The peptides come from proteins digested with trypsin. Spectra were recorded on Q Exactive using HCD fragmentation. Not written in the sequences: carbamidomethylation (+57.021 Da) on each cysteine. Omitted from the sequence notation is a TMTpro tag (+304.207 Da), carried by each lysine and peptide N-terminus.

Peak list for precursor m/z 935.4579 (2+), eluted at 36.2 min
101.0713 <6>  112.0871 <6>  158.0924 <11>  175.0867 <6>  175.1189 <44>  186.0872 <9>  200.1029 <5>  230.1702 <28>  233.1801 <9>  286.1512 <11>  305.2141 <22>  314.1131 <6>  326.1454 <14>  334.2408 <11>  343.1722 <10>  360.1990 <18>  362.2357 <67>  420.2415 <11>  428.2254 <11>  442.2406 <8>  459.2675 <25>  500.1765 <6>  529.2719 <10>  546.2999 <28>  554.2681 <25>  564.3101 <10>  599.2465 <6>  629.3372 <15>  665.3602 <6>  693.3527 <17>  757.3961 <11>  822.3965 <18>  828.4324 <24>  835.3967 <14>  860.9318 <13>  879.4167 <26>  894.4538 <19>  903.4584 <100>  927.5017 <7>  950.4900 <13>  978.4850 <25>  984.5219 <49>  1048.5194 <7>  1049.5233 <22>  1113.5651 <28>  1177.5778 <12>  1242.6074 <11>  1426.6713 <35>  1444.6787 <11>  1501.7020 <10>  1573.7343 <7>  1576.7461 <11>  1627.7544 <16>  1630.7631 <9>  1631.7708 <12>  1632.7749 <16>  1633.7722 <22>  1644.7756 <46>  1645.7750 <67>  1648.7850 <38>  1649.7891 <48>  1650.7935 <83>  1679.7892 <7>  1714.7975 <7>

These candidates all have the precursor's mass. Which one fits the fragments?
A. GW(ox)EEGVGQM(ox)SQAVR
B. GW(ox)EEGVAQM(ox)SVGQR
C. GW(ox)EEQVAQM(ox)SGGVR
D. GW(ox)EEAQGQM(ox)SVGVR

B; GW(ox)EEGVAQM(ox)SVGQR.

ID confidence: strong
Peak assignments:
175.12 → y1+
360.20 → y3+
459.27 → y4+
546.30 → y5+
1048.52 → y10+
362.24 → b1+
564.31 → b2+
693.35 → b3+
822.40 → b4+
879.42 → b5+
978.49 → b6+
1049.52 → b7+
1177.58 → b8+
158.09 → y1-NH3+
286.15 → y2-NH3+
343.17 → y3-NH3+
442.24 → y4-NH3+
529.27 → y5-NH3+
629.34 → y6-CH4SO+
757.40 → y7-CH4SO+
828.43 → y8-CH4SO+
927.50 → y9-CH4SO+
984.52 → y10-CH4SO+
1113.57 → y11-CH4SO+
1242.61 → y12-CH4SO+
1444.68 → y13-CH4SO+
334.24 → a1+
665.36 → a3+
950.49 → a6+
903.46 → p-CH4SO++
101.07 → imm Q
112.09 → imm R-NH3
305.21 → cleaved tag